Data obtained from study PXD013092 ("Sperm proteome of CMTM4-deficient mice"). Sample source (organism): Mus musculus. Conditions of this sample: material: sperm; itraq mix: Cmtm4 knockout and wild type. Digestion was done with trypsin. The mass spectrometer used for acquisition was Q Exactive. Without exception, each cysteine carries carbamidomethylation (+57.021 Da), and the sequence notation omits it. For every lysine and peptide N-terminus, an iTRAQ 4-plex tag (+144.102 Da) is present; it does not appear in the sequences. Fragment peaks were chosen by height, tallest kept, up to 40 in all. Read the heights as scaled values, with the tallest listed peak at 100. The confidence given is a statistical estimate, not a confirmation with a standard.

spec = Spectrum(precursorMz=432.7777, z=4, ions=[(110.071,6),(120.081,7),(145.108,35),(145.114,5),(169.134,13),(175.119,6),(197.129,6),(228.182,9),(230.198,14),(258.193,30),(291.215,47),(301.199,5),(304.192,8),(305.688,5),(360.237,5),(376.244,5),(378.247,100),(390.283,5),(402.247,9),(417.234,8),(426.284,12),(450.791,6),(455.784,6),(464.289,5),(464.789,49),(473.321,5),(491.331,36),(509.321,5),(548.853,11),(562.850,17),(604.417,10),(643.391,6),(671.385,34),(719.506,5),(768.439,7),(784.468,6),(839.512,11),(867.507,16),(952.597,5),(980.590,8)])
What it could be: {"LPATEKPVLLSK": 0.99}
PTMs: only the fixed ones; Calculated monoisotopic mass: 1727.0922 Da; Error: -6.1 ppm; Intensity explained: 75%; Bond coverage: 7 of 11; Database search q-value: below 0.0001; Protein: Hypoxia up-regulated protein 1 (Hyou1, Q9JKR6); Residues: 878-889; Taxon: Mus musculus; Stretches of unproven order: P2-A3, T4-K6, P7-V8
Peak annotations: 378.247: y2 | 464.789: b6++ | 291.215: y1 | 491.331: y3 | 145.108: tag ion | 671.385: int(PATEK) | 258.193: b1 | 562.850: b8++ | 230.198: a1 | 169.134: int(PV-CO) | 426.284: b3 | 604.417: y4 | 402.247: int(EK) | 768.439: int(PATEKP) | 455.784: b6-H2O++ | 197.129: int(PV) | 473.321: y3-H2O | 509.321: b4-H2O | 360.237: y2-H2O